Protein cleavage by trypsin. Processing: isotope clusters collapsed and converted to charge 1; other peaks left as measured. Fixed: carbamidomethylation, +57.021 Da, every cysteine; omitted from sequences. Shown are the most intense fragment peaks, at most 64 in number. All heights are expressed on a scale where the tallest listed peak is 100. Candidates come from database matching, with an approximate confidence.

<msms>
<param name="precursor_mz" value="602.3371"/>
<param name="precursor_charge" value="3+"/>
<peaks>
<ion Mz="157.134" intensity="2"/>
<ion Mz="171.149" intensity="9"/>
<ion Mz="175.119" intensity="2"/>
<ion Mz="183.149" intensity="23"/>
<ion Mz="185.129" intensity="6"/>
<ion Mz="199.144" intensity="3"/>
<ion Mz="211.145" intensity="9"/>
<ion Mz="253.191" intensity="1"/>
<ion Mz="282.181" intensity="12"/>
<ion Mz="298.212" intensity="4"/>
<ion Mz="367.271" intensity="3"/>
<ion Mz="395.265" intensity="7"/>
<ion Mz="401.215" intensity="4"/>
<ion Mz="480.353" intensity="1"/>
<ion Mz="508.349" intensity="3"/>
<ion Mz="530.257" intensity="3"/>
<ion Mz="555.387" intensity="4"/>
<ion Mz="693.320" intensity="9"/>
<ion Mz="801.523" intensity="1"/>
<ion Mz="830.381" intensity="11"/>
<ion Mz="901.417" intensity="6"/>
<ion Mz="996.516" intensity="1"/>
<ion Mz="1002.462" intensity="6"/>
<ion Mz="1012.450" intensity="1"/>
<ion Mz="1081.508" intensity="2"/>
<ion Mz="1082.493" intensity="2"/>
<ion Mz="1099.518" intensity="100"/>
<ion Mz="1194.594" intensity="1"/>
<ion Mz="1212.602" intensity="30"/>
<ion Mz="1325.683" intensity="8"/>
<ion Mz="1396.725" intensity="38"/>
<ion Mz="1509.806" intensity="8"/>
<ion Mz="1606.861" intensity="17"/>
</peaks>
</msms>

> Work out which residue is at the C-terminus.
The residue is arginine (R).

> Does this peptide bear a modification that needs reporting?
None to report.

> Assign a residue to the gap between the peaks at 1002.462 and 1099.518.
A residue mass of 97.053, that of proline (P), matches the observed gap of 97.056.

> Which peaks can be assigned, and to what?
y1 at 175.119, y3 at 401.215, y4 at 530.257, y5 at 693.320, y6 at 830.381, y7 at 901.417, y8 at 1002.462, y9 at 1099.518, y10 at 1212.602, y11 at 1325.683, y12 at 1396.725, y13 at 1509.806, y14 at 1606.861, b2 at 199.144, y9-H2O at 1081.508, y9-NH3 at 1082.493, y10-H2O at 1194.594, a2 at 171.149, internal-IA-CO at 157.134, internal-PI-CO at 183.149, internal-IA at 185.129, internal-PI at 211.145, internal-PIA at 282.181, internal-IAI at 298.212, internal-PIAI at 395.265, internal-PIAIL at 508.349

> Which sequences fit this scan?
VVPIAILPTAHYEPER
Certainty: secure

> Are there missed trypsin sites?
None present.

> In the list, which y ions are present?
y1, y3, y4, y5, y6, y7, y8, y9, y10, y11, y12, y13 and y14.